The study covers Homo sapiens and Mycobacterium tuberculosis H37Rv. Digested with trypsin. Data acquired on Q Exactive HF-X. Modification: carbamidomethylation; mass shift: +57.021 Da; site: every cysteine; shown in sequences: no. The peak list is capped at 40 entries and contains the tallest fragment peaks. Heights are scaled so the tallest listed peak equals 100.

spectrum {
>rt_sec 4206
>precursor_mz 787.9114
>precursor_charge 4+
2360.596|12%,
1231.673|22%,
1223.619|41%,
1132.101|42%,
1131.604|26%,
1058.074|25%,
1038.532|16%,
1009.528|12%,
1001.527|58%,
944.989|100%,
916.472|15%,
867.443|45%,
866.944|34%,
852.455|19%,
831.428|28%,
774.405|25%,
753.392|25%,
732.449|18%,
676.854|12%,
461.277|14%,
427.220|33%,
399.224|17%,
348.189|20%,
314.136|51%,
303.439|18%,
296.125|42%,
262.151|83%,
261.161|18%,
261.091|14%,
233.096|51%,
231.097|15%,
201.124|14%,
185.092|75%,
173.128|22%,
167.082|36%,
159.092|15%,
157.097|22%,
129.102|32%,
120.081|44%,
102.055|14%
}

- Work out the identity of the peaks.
  262.151	y2 +SR
753.392	y6
852.455	y7 +V
1038.532	y8 +W
1223.619	y10 +GQ
831.428	y13++ +YFK
866.944	y14++ +A
916.472	y15++ +V
944.989	y16++ +G
1001.527	y17++ +L
1058.074	y18++ +L
1131.604	y19++ +F
1231.673	y21++ +SI
261.091	b2 +EM
102.055	a1
233.096	a2
129.102	int. GV-CO
157.097	int. GV
167.082	int. PS-H2O
173.128	int. IS-CO
185.092	int. PS
201.124	int. IS
261.161	int. IF
296.125	int. PSE-H2O
314.136	int. PSE
348.189	int. SIF
427.220	int. PSEI
461.277	int. ISIF
120.081	immonium F
159.092	immonium W
867.443	y14++ isotope
1132.101	y19++ isotope

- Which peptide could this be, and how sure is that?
  EMPSEISIFLLGVAYFKGQWVTKFDSR
Est. probability: 99%

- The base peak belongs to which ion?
  That's y16++ at m/z 944.989, in other words the last 16 residues (GVAYFKGQWVTKFDSR), charge 2+.

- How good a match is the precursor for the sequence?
  Calculated m/z: 787.9099; error: +2.0 ppm.

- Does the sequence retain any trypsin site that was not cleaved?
  2 left uncut: after K17 and K23.

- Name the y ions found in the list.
  y2, y6, y7, y8, y10, y13, y14, y15, y16, y17, y18, y19 and y21.